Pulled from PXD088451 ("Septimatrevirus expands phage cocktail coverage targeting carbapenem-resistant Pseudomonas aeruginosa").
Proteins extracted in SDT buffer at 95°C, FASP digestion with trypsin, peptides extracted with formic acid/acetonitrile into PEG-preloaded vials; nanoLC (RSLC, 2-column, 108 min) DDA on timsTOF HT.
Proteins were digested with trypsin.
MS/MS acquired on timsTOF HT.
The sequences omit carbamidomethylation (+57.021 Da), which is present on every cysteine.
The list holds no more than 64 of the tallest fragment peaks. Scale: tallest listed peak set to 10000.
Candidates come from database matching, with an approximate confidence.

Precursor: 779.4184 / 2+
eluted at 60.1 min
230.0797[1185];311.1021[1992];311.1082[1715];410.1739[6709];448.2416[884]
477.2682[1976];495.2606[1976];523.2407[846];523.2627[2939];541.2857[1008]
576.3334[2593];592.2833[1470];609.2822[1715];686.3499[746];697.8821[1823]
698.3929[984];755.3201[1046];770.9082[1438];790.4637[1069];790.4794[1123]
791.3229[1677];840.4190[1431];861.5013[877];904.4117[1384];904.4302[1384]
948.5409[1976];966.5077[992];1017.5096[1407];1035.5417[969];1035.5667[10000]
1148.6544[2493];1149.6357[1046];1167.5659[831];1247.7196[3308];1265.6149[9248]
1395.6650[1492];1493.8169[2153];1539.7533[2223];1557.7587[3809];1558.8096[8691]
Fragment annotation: 311.1082 b2 | 410.1739 b3 | 477.2682 y5 | 495.2606 a4 | 523.2627 b4 | 576.3334 y6 | 592.2833 b5-H2O | 697.8821 y14^2 | 770.9082 p-NH3^2 | 790.4637 y8 | 861.5013 y9 | 948.5409 y10 | 1035.5667 y11 | 1148.6544 y12 | 1247.7196 y13
Best hit: YM[Oxidation]VISSATIVTASAK (99%)
PTMs: oxidation on M2
Monoisotopic mass: 1556.8120 Da
Precursor error: +6.6 ppm
Matched intensity: 46%
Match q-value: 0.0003
Neutral mass: 1556.822 Da
Order not shown by the fragments: T8-I9, T11-K15